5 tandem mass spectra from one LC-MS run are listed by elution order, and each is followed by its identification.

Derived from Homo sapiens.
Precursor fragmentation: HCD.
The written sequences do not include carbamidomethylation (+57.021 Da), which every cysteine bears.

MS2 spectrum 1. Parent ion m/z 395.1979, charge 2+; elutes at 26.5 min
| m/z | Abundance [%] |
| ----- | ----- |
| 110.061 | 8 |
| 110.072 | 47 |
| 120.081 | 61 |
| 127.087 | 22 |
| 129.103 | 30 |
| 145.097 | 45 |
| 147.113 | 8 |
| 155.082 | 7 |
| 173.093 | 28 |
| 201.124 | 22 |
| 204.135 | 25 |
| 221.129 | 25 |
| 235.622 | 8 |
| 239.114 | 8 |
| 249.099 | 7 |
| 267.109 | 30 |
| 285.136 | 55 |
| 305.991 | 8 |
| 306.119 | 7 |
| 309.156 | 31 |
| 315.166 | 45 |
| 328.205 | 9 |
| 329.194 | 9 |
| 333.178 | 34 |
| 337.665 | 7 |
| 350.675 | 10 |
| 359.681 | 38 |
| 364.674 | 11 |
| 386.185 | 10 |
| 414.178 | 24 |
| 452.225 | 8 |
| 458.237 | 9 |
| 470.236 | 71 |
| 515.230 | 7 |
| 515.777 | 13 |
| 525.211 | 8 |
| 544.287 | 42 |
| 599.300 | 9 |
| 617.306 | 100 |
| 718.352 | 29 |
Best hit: ATFHEGK (almost certain)
Assigned peaks: y5 (617.306); y4 (470.236); Imm-F (120.081); int FH (285.136); Imm-H (110.072); y3-H2O (315.166); a2 (145.097); y6^2+ (359.681); y3 (333.178); y5^2+ (309.156); y1-H2O (129.103); int HE (267.109); y6 (718.352); b2 (173.093); y2 (204.135); int FHE (414.178); int TFH (386.185); y6-H2O^2+ (350.675); y5-H2O (599.300); int HE-CO (239.114); y1 (147.113); y4^2+ (235.622); y4-H2O (452.225); int TFHE (515.230); b2-H2O (155.082); int HE-H2O (249.099)

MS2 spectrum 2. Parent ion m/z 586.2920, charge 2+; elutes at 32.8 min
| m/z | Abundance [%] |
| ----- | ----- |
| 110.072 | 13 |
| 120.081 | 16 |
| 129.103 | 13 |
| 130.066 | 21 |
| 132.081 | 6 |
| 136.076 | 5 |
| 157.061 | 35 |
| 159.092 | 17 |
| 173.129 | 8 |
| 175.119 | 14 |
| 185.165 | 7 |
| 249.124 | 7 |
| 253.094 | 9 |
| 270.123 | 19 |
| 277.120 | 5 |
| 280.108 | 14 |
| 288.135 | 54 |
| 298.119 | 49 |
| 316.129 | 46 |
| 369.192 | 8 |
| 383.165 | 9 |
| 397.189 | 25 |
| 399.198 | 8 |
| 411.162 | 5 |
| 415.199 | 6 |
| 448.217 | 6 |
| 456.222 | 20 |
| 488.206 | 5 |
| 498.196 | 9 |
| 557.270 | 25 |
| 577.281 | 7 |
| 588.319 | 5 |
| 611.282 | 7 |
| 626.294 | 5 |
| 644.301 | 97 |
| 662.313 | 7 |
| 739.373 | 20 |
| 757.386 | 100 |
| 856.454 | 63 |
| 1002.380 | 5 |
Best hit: EWVISTGHDK (almost certain)
Assigned peaks: y7 (757.386); y6 (644.301); y8 (856.454); a2 (288.135); b2-H2O (298.119); b2 (316.129); b3-H2O (397.189); y5 (557.270); y4 (456.222); y7-H2O (739.373); Imm-W (159.092); y1-H2O (129.103); Imm-H (110.072); int HD (253.094); int STGH (383.165); y3 (399.198); prec-H2O^2+ (577.281); b3 (415.199); y6-H2O (626.294); int TGHD (411.162)

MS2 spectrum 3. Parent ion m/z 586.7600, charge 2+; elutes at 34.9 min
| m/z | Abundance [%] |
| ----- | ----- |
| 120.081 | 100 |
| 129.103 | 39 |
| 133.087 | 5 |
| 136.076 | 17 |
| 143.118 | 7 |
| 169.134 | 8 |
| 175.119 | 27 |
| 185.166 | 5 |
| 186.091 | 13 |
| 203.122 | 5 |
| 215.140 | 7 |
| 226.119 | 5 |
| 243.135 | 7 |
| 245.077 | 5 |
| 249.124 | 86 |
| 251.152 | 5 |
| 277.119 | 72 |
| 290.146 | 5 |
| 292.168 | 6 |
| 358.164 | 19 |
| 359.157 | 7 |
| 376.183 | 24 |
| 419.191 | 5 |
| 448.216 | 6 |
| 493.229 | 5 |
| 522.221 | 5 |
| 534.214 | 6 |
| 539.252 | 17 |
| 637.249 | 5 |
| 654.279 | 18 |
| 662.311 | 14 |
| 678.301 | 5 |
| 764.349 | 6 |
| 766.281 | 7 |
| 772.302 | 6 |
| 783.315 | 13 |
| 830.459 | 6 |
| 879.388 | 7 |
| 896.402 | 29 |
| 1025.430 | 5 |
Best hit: FQ[+0.9840]LEDNYSR (highly likely)
Assigned peaks: Imm-F (120.081); a2 (249.124); b2 (277.119); y7 (896.402); y1 (175.119); y5 (654.279); Imm-Y (136.076); y4 (539.252); y6 (783.315); y7-NH3 (879.388); y6-NH3 (766.281); y4-NH3 (522.221); y8 (1025.430); y5-NH3 (637.249)

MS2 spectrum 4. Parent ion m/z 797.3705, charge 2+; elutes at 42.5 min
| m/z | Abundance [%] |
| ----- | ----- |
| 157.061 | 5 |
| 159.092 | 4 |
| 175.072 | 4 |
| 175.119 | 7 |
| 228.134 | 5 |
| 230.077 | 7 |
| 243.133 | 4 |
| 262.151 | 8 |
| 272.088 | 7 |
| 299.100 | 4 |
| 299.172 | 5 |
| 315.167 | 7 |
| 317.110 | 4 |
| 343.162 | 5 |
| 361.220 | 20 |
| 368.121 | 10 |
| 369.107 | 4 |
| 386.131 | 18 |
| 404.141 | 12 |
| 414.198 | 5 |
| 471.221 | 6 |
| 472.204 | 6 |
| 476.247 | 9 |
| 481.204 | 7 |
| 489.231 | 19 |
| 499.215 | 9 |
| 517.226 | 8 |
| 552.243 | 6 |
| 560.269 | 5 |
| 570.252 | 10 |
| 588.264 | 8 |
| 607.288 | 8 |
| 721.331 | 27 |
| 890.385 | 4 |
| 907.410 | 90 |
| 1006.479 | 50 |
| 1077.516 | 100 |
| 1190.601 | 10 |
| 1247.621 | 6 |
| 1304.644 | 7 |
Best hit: SSDGGIAVWNMDVSR (almost certain)
Assigned peaks: y9 (1077.516); y7 (907.410); y8 (1006.479); y6 (721.331); y3 (361.220); a6 (489.231); b5-H2O (386.131); b5 (404.141); b7-H2O (570.252); y10 (1190.601); b6-H2O (499.215); y4 (476.247); y2 (262.151); b6 (517.226); y5 (607.288); b7 (588.264); b3-H2O (272.088); y1 (175.119); int DGG (230.077); y12 (1304.644); y11 (1247.621); int GGI (228.134); int GGIA (299.172); int DGGI (343.162); a7 (560.269); b2-H2O (157.061); Imm-W (159.092); y7-NH3 (890.385); int SDGG (317.110); b2 (175.072)

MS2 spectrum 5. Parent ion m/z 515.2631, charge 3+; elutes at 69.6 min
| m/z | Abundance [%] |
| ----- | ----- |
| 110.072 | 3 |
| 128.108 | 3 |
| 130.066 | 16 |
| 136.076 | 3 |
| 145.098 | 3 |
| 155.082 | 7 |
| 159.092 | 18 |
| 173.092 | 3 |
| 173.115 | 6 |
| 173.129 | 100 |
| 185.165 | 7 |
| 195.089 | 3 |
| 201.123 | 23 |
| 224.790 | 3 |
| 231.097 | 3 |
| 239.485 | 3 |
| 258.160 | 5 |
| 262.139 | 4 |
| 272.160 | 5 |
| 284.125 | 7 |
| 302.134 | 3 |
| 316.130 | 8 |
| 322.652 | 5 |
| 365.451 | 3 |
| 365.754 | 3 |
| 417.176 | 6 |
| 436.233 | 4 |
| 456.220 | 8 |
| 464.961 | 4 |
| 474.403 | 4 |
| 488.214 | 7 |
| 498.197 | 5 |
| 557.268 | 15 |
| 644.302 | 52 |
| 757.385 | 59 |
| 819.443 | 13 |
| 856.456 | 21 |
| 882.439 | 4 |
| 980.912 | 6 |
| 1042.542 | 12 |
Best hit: SLATEWVISTGHDK (almost certain)
Assigned peaks: a2 (173.129); y7 (757.385); y6 (644.302); b2 (201.123); y8 (856.456); Imm-W (159.092); y5 (557.268); int EW (316.130); y4 (456.220); int ATE-H2O (284.125); int ATEW (488.214); int AT-H2O (155.082); int TEW (417.176); y6^2+ (322.652); b3 (272.160); y2 (262.139); int ATE (302.134); int TE (231.097); Imm-H (110.072); int GH (195.089); int AT-CO (145.098); int AT (173.092)